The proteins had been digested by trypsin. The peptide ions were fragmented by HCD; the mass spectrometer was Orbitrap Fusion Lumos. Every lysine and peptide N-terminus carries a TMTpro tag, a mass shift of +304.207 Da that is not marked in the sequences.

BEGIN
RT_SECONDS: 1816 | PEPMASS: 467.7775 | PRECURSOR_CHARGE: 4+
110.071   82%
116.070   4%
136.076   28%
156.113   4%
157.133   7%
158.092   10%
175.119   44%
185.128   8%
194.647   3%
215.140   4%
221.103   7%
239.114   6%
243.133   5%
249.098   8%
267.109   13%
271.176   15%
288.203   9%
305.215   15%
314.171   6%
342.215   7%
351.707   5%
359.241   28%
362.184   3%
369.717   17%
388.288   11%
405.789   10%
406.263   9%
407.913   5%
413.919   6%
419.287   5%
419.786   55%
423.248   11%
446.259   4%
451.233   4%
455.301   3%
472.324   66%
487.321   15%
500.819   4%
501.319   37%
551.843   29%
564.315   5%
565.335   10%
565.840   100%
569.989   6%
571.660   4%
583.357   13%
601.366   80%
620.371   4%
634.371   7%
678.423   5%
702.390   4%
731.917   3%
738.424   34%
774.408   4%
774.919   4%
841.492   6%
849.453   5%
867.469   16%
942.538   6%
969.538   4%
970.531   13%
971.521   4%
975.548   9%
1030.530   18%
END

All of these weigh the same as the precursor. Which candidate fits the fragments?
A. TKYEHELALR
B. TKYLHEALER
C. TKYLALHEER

A, which is TKYEHELALR. A count of matched b and y ions gives 17 for A, 8 for B and 8 for C.

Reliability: confident
Peak annotations: 110.071 = imm. H, 136.076 = imm. Y, 157.133 = internal LA-CO, 158.092 = y1-NH3, 175.119 = y1, 185.128 = internal LA, 215.140 = internal EL-CO, 239.114 = internal EH-CO, 243.133 = internal EL, 249.098 = internal EH-H2O, 267.109 = internal EH, 271.176 = y2-NH3, 288.203 = y2, 305.215 = intact tag, 314.171 = internal ELA, 342.215 = y3-NH3, 359.241 = y3, 369.717 = y6 2+, 406.263 = b1, 419.786 = b2 2+, 423.248 = b5 3+, 451.233 = internal HELA, 455.301 = y4-NH3, 472.324 = y4, 501.319 = b3 2+, 565.335 = b9 3+, 565.840 = b4 2+, 583.357 = y5-H2O, 601.366 = y5, 634.371 = b5 2+, 731.917 = y9 2+, 738.424 = y6, 849.453 = y7-H2O, 867.469 = y7, 1030.530 = y8